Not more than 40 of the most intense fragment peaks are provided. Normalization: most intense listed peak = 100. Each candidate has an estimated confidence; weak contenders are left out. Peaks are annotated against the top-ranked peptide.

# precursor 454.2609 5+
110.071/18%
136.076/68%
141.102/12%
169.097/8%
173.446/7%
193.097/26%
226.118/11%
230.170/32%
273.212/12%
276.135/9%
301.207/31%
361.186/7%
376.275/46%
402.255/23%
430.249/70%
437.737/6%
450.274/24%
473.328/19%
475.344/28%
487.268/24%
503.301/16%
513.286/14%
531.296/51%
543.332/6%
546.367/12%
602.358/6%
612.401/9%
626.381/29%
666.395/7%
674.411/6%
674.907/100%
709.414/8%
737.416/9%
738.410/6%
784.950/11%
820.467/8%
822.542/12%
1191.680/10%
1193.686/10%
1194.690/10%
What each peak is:
110.071 → Imm-H
136.076 → Imm-Y
141.102 → internal-PA-CO
169.097 → internal-PA
226.118 → internal-PAG
230.170 → cleaved tag
273.212 → a1
301.207 → b1
376.275 → y1
402.255 → a2
430.249 → b2
450.274 → y9+++
475.344 → y2
503.301 → a3
513.286 → b3-H2O
531.296 → b3
546.367 → y7++
612.401 → y3
626.381 → y8++
666.395 → y9-NH3++
674.907 → y9++
737.416 → internal-PC(cam)IRPI
784.950 → y11++
820.467 → y12++
822.542 → y5
Best match: (tmt)-AETPAGYPC(cam)IRPIHVK(tmt) (firm, 99%)
PTMs: a TMT 6/10/11-plex tag on the N-terminus, carbamidomethylation on C9 and a TMT 6/10/11-plex tag on K16
Calculated mass: 2266.2662 Da
Precursor mass error: +0.8 ppm
Matched intensity: 80%
Backbone bonds with an ion: 12 of 15
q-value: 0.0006
Measured neutral mass: 2266.268 Da

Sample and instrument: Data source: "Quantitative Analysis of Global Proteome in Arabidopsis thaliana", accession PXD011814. Organism of origin: Arabidopsis thaliana. Conditions of this sample: material: seedling. Proteins were proteolysed with trypsin. Spectra from Q Exactive, fragmentation method HCD.